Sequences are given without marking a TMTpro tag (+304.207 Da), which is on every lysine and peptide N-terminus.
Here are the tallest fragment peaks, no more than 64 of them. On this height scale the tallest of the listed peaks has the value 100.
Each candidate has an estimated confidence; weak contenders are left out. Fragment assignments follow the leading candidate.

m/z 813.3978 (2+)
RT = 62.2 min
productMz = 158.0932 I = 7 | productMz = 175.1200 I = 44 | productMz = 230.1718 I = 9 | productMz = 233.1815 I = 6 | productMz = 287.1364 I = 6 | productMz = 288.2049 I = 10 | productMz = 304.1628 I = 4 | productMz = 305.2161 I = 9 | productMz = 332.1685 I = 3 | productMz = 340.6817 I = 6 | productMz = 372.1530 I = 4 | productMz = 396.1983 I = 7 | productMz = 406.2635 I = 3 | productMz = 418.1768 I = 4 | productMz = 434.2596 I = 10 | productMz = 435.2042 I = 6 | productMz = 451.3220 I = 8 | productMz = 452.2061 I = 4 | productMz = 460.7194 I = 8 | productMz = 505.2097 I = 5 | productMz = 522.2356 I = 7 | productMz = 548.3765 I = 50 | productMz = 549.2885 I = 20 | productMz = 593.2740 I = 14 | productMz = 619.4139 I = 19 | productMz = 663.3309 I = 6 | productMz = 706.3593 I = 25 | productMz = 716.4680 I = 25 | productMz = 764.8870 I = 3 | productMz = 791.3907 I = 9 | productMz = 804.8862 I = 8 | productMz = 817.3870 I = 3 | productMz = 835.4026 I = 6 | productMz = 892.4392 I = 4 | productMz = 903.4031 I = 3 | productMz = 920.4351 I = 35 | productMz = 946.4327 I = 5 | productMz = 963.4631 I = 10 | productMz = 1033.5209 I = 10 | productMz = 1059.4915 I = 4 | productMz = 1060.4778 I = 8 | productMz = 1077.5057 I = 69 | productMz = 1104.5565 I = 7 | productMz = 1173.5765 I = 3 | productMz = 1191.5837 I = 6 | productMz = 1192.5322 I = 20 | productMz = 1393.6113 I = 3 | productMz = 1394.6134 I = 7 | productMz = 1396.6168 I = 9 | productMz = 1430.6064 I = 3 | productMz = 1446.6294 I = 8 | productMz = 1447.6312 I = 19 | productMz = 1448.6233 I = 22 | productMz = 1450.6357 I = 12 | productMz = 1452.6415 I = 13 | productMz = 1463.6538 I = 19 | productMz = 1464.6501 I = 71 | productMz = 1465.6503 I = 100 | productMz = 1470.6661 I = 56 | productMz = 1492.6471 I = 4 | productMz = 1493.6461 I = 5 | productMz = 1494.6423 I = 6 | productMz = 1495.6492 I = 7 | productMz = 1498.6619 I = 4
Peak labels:
158.09 → y_1-NH3
175.12 → y_1
287.14 → y_2-NH3
304.16 → y_2
305.22 → tag ion
372.15 → int NQE
406.26 → a_1
418.18 → y_3-NH3
434.26 → b_1
435.20 → y_3
505.21 → y_4-NH3
522.24 → y_4
549.29 → b_2
593.27 → y_5
663.33 → b_3
706.36 → y_6
791.39 → b_4
804.89 → p-NH3 2+
817.39 → y_7-H2O
835.40 → y_7
892.44 → a_5
903.40 → b_5-NH3
920.44 → b_5
946.43 → y_8-NH3
963.46 → y_8
1033.52 → b_6
1059.49 → y_9-H2O
1060.48 → y_9-NH3
1077.51 → y_9
1104.56 → b_7
1173.58 → b_8-H2O
1191.58 → b_8
1192.53 → y_10
Best match: EDNQEIASMER
Match confidence: 0.99
Other contenders: none close
PTMs: only the fixed ones
Elemental formula: C59[13C]7H109N17[15N]2O26S
Share of listed intensity explained: 42%
Cleavages seen: 10 of 10
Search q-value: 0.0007
Organism: Mus musculus
Precursor neutral mass: 1624.781 Da
Order not shown by the fragments: none

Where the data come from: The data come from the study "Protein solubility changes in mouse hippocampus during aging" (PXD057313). This one is from Mus musculus. Experimental condition: run type: fraction series; material: hippocampus; fraction: 8. The peptides result from digestion with trypsin. Instrument = Orbitrap Exploris 480; fragmentation = HCD.